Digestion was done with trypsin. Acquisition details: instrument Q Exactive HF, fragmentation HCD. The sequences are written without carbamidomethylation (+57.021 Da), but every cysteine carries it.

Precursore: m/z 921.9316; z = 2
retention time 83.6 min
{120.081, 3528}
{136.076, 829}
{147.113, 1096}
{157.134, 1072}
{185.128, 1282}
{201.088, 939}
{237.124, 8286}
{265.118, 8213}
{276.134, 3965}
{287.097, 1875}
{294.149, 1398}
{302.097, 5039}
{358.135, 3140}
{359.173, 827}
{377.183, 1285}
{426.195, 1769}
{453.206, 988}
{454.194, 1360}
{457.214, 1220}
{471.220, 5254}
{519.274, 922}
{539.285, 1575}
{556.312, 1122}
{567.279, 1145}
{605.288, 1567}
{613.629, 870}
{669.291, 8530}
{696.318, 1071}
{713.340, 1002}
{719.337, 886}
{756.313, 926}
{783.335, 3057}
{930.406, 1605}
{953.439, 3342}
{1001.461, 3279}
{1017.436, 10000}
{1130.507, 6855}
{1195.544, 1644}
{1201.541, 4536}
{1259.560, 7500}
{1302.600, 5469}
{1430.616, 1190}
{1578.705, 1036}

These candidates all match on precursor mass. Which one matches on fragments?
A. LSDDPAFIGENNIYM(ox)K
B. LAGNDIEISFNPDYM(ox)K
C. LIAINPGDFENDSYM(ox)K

B, which is LAGNDIEISFNPDYM(ox)K. Tally of matched b and y ions: 3 for A, 12 for B and 3 for C.

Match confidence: near certain, 99%
Ions assigned: y8 (1017.436) | y5 (669.291) | y10 (1259.560) | y9 (1130.507) | b5 (471.220) | immonium F (120.081) | y8-CH4SO (953.439) | internal-AGND (358.135) | y6 (783.335) | internal-GND (287.097) | y7 (930.406) | y2 (294.149) | b5-NH3 (454.194) | b2 (185.128) | y3 (457.214) | b6-NH3 (567.279) | y1 (147.113) | a2 (157.134) | b7-NH3 (696.318) | b7 (713.340) | b5-H2O (453.206) | y6-CH4SO (719.337) | immonium Y (136.076) | internal-FNP (359.173)